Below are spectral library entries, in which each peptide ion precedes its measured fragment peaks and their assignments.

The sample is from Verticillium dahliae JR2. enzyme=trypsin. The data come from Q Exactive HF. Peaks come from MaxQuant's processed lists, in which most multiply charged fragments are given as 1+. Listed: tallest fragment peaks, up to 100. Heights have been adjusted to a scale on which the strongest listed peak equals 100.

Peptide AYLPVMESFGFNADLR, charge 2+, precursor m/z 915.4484
{128.108, 1}
{136.076, 16} "imm(Y)"
{169.134, 32} "internal-PV-CO"
{173.129, 3}
{175.120, 9} "y1+"
{183.150, 5} "internal-LP-CO"
{197.129, 29} "internal-PV"
{197.149, 1}
{199.108, 1}
{201.124, 3}
{207.113, 37} "a2+"
{211.144, 6} "internal-LP"
{235.081, 1}
{235.108, 34} "b2+"
{258.124, 1}
{261.091, 5} "internal-ME"
{268.165, 1}
{288.203, 54} "y2+"
{288.240, 2}
{310.213, 4} "internal-LPV"
{326.172, 11}
{328.170, 9} "internal-PVM"
{330.183, 1} "b3-H2O+"
{332.158, 1}
{348.122, 3} "internal-MES"
{348.194, 5} "b3+"
{402.201, 1}
{403.231, 5} "y3+"
{409.232, 7}
{425.241, 2}
{429.216, 2}
{431.233, 1}
{445.244, 1} "b4+"
{457.212, 12} "internal-PVME"
{474.270, 1} "y4+"
{496.276, 4}
{526.233, 1}
{544.240, 2} "internal-PVMES"
{562.267, 1}
{571.289, 1} "y5-NH3+"
{572.293, 6}
{588.316, 6} "y5+"
{682.353, 5}
{691.311, 3} "internal-PVMESF"
{701.337, 1}
{735.378, 7} "y6+"
{741.860, 7} "y13++"
{775.370, 1} "y7-NH3+"
{792.401, 35} "y7+"
{798.390, 27}
{800.383, 2}
{833.470, 4}
{924.487, 1}
{939.469, 28} "y8+"
{945.452, 6}
{1009.461, 1}
{1026.500, 56} "y9+"
{1131.525, 5}
{1137.526, 6} "y10-H2O+"
{1155.542, 46} "y10+"
{1174.582, 3}
{1195.503, 3}
{1260.568, 6}
{1269.563, 1} "y11-NH3+"
{1286.582, 79} "y11+"
{1385.649, 21} "y12+"
{1389.600, 1}
{1460.657, 1}
{1461.628, 1}
{1465.663, 4}
{1482.704, 100} "y13+"
{1547.662, 3}
{1595.777, 1} "y14+"
{1747.724, 1}
Assignment confidence: 99%

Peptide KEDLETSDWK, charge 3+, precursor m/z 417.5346
{101.072, 17}
{102.056, 54} "imm(E)"
{110.072, 22}
{120.081, 40}
{128.107, 5}
{129.103, 57} "y1-H2O+"
{130.049, 13}
{130.065, 9}
{130.087, 25} "y1-NH3+"
{131.081, 5}
{136.076, 32}
{141.065, 5}
{141.102, 8}
{142.123, 3}
{143.118, 5}
{145.097, 11}
{147.113, 43} "y1+"
{157.134, 7}
{158.093, 4}
{159.076, 14}
{159.091, 60} "imm(W)"
{159.113, 32}
{167.081, 4}
{169.133, 4}
{171.076, 3}
{173.092, 9}
{173.129, 100}
{175.120, 69}
{185.091, 9}
{185.165, 8}
{187.071, 3}
{187.108, 4}
{187.144, 85}
{191.118, 7}
{192.102, 3}
{193.097, 10}
{195.113, 3}
{197.128, 14}
{197.165, 4}
{199.107, 3}
{201.086, 3}
{201.124, 29}
{204.135, 8}
{213.088, 3}
{213.123, 5}
{215.140, 25}
{217.081, 10}
{226.118, 12}
{229.118, 9}
{237.124, 63}
{240.135, 14} "b2-H2O+"
{243.134, 5}
{245.079, 15}
{246.155, 5}
{251.102, 13}
{258.145, 18} "b2+"
{285.672, 35}
{288.169, 19}
{304.112, 11} "internal-TSD"
{316.166, 17} "y2-NH3+"
{327.164, 10}
{330.165, 13}
{333.192, 100} "y2+"
{345.224, 9}
{353.665, 14}
{355.160, 13} "b3-H2O+"
{356.145, 15} "b3-NH3+"
{358.203, 8}
{373.173, 35} "b3+"
{381.750, 10}
{382.209, 5}
{383.216, 37}
{440.255, 5}
{448.220, 18} "y3+"
{458.262, 32} "a4+"
{462.267, 13}
{468.247, 5} "b4-H2O+"
{469.229, 9} "b4-NH3+"
{473.281, 13}
{486.257, 44} "b4+"
{498.245, 11}
{529.304, 5}
{533.302, 5}
{534.306, 11}
{535.250, 47} "y4+"
{553.311, 3}
{558.334, 5}
{570.337, 81}
{595.296, 85}
{615.361, 5}
{622.331, 4}
{636.298, 35} "y5+"
{647.387, 4}
{662.324, 12}
{675.460, 9}
{722.334, 5}
{724.335, 17}
{747.336, 9} "y6-H2O+"
{775.494, 4}
{839.364, 48}
Assignment confidence: 99%

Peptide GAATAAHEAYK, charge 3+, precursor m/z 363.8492
{83.061, 3}
{84.045, 6} "imm(E-H2O)"
{84.081, 34} "imm(K-NH3)"
{86.097, 9}
{100.076, 15}
{101.072, 100} "a2+"
{102.056, 3} "imm(E)"
{110.061, 6}
{110.072, 26} "imm(H)"
{115.087, 13} "internal-AA-CO"
{119.050, 2}
{120.081, 10}
{127.087, 11}
{129.056, 2}
{129.066, 45} "b2+"
{129.092, 2}
{129.103, 44} "y1-H2O+"
{130.087, 25} "y1-NH3+"
{136.076, 21} "imm(Y)"
{141.066, 2}
{143.082, 5} "internal-AA"
{143.118, 2}
{145.097, 41} "internal-AT-CO"
{147.113, 30} "y1+"
{149.023, 4}
{155.082, 34} "internal-AT-H2O"
{159.077, 1}
{169.134, 1}
{173.092, 34} "internal-AT"
{175.119, 5}
{183.076, 4} "internal-EA-H2O"
{187.144, 2}
{197.129, 2}
{198.122, 1}
{199.108, 1}
{200.104, 4} "b3+"
{201.086, 2} "internal-EA"
{209.104, 10} "internal-AH"
{222.562, 1}
{222.582, 1}
{226.119, 19} "internal-AAT-H2O"
{239.112, 1}
{244.130, 8} "internal-AAT"
{249.100, 1} "internal-HE-H2O"
{251.047, 1}
{267.110, 12} "internal-HE"
{280.141, 9} "internal-AAH"
{292.167, 1} "y2-H2O+"
{297.158, 1}
{307.661, 1}
{310.177, 13} "y2+"
{320.132, 7}
{338.145, 19} "internal-AHE"
{338.838, 2}
{350.675, 1} "y6-H2O++"
{353.191, 2}
{361.180, 2}
{366.142, 4}
{377.679, 2}
{381.218, 15} "y3+"
{409.184, 25} "internal-AAHE"
{436.716, 4} "y8-H2O++"
{452.226, 4}
{458.235, 7}
{473.215, 2}
{480.223, 23}
{492.239, 6}
{501.211, 7} "internal-HEAY"
{510.256, 28} "y4+"
{519.220, 1}
{520.219, 2}
{544.250, 1}
{553.274, 1}
{563.257, 5}
{572.245, 8}
{581.268, 15}
{591.248, 2}
{615.288, 2}
{634.301, 2}
{643.285, 6}
{647.316, 69} "y5+"
{652.303, 5}
{684.332, 2}
{716.332, 1}
{718.353, 64} "y6+"
{720.352, 2}
{744.328, 2}
{789.390, 56} "y7+"
{890.430, 2}
{890.437, 26} "y8+"
{900.418, 12}
{943.466, 9} "y9-H2O+"
Assignment confidence: 99%

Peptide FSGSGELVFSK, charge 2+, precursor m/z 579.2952
{84.045, 1} "imm(E-H2O)"
{84.082, 6} "imm(K-NH3)"
{86.097, 10} "imm(L/I)"
{91.055, 2}
{103.055, 5}
{110.072, 3}
{117.066, 2} "internal-SG-CO"
{119.049, 2}
{120.081, 100} "imm(F)"
{129.103, 8} "y1-H2O+"
{130.087, 4} "y1-NH3+"
{136.076, 19}
{145.061, 2} "internal-SG"
{147.113, 8} "y1+"
{159.092, 2}
{162.092, 14}
{169.134, 1}
{175.120, 2}
{187.072, 2} "internal-GE"
{187.144, 2}
{189.102, 3}
{191.118, 3}
{207.113, 35} "a2+"
{215.140, 2} "internal-EL-CO"
{216.134, 2} "y2-H2O+"
{217.098, 4} "b2-H2O+"
{222.149, 2}
{233.093, 3}
{233.164, 1}
{234.145, 11} "y2+"
{235.108, 14} "b2+"
{243.134, 1} "internal-EL"
{262.140, 4}
{274.122, 4} "b3-H2O+"
{300.154, 4} "internal-GEL"
{333.176, 6}
{363.203, 2} "y3-H2O+"
{381.214, 25} "y3+"
{387.188, 1} "internal-SGEL"
{399.227, 1} "internal-GELV"
{400.147, 3}
{444.210, 3}
{453.240, 1} "y9-H2O++"
{466.219, 2}
{480.283, 9} "y4+"
{513.228, 4}
{515.283, 1}
{531.244, 3}
{543.278, 3}
{593.366, 8} "y5+"
{612.297, 1}
{722.412, 1} "y6+"
{777.379, 1} "b8+"
{779.430, 10} "y7+"
{866.467, 4} "y8+"
{923.486, 27} "y9+"
{992.483, 2}
{1010.520, 17} "y10+"
Assignment confidence: 99%

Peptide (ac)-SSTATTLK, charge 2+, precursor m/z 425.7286
{60.045, 69} "imm(S)"
{66.326, 4}
{70.066, 39}
{72.082, 49}
{74.061, 28} "imm(T)"
{81.857, 5}
{84.045, 17}
{84.082, 28} "imm(K-NH3)"
{86.097, 90} "imm(L/I)"
{87.056, 6}
{88.040, 5}
{101.072, 7}
{102.056, 41} "a1+"
{104.053, 5}
{110.071, 5}
{112.040, 6}
{116.071, 23}
{120.081, 56}
{124.714, 4}
{129.103, 59} "y1-H2O+"
{130.050, 22} "b1+"
{130.066, 17}
{130.086, 27} "y1-NH3+"
{136.076, 81}
{141.103, 8}
{143.081, 28}
{147.113, 61} "y1+"
{158.092, 6}
{159.092, 9}
{161.092, 27}
{169.097, 8}
{169.134, 8}
{171.076, 18}
{173.092, 6}
{173.129, 6}
{175.090, 15}
{175.119, 49}
{186.124, 73}
{187.144, 16}
{189.087, 22} "a2+"
{197.128, 5}
{199.071, 24} "b2-H2O+"
{199.181, 16}
{212.103, 16}
{214.118, 8}
{221.691, 4}
{222.156, 8}
{222.177, 4}
{231.112, 23}
{233.092, 7}
{240.098, 5}
{242.188, 5} "y2-H2O+"
{249.163, 4}
{254.113, 16}
{256.129, 19} "internal-TAT-H2O"
{260.197, 32} "y2+"
{274.139, 6} "internal-TAT"
{279.096, 6}
{282.109, 16}
{298.176, 6}
{300.118, 19} "b3-H2O+"
{304.161, 7}
{305.321, 6}
{308.688, 8} "y6-H2O++"
{344.157, 6}
{352.201, 25} "y7-H2O++"
{361.186, 15}
{361.244, 24} "y3+"
{369.213, 8}
{376.690, 6}
{383.708, 22}
{388.229, 5}
{389.706, 6}
{398.711, 9}
{407.725, 7}
{408.699, 5}
{436.181, 5}
{452.251, 4}
{462.293, 44} "y4+"
{463.214, 5}
{474.265, 25}
{502.333, 5}
{508.270, 4}
{515.320, 6} "y5-H2O+"
{519.220, 5}
{533.331, 100} "y5+"
{572.348, 19}
{626.268, 17}
{634.376, 29} "y6+"
{637.330, 49}
{649.389, 5}
{685.383, 7}
{685.399, 84}
{687.379, 8}
{720.446, 4}
{721.416, 14} "y7+"
{752.364, 6}
{754.406, 22}
{772.421, 55}
Assignment confidence: 99%